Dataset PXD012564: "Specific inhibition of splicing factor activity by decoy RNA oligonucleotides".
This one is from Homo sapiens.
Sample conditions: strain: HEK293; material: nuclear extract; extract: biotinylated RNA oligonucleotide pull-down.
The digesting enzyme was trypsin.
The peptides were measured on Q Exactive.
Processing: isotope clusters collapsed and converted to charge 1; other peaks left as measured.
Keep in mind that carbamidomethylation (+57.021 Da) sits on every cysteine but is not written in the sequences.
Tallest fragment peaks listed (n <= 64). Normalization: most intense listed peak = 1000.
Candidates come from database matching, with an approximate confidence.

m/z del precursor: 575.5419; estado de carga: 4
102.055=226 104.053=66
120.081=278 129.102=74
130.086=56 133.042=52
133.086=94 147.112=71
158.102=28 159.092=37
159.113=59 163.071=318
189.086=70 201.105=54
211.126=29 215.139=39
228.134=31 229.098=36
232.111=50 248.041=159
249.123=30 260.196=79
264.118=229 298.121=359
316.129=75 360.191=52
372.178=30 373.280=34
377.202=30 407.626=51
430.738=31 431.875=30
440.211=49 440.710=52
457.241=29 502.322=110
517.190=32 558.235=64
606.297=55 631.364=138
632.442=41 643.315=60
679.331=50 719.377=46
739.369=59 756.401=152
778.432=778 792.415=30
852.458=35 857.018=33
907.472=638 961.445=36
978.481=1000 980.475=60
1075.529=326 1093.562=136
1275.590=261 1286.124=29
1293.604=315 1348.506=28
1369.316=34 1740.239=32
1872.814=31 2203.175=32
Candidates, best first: {"KHPNEICVPMSVEFEELLK": "very strong"}
Mods: only the fixed ones | Molecular formula: C102H163N25O31S2 | Calculated mass: 2298.1388 Da | Mass error: -0.1 ppm | Intensity explained: 72% | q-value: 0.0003 | Source protein: Splicing factor 3A subunit 3 (SF3A3, Q12874) | Protein positions: 97-115 | Stretches of unproven order: K1-E5
Marked peaks:
102.055=226 [immonium E] 104.053=66 [immonium M]
120.081=278 [immonium F] 129.102=74 [y_1-H2O]
130.086=56 [y_1-NH3] 133.042=52 [immonium C(cam)]
133.086=94 [none] 147.112=71 [y_1]
158.102=28 [none] 159.092=37 [none]
159.113=59 [none] 163.071=318 [none]
189.086=70 [none] 201.105=54 [internal-PM-CO]
211.126=29 [none] 215.139=39 [none]
228.134=31 [none] 229.098=36 [internal-PM]
232.111=50 [none] 248.041=159 [none]
249.123=30 [none] 260.196=79 [y_2]
264.118=229 [none] 298.121=359 [internal-PMS-H2O]
316.129=75 [internal-PMS] 360.191=52 [b_6(2+)]
372.178=30 [internal-EEL] 373.280=34 [y_3]
377.202=30 [none] 407.626=51 [none]
430.738=31 [none] 431.875=30 [b_11(3+)]
440.211=49 [b_7(2+)] 440.710=52 [b_7(2+) isotope]
457.241=29 [none] 502.322=110 [y_4]
517.190=32 [none] 558.235=64 [none]
606.297=55 [b_5] 631.364=138 [y_5]
632.442=41 [none] 643.315=60 [none]
679.331=50 [none] 719.377=46 [b_6]
739.369=59 [none] 756.401=152 [none]
778.432=778 [y_6] 792.415=30 [none]
852.458=35 [none] 857.018=33 [none]
907.472=638 [y_7] 961.445=36 [b_8-NH3]
978.481=1000 [b_8] 980.475=60 [none]
1075.529=326 [b_9] 1093.562=136 [y_9]
1275.590=261 [b_11-H2O] 1286.124=29 [none]
1293.604=315 [b_11] 1348.506=28 [none]
1369.316=34 [none] 1740.239=32 [none]
1872.814=31 [none] 2203.175=32 [none]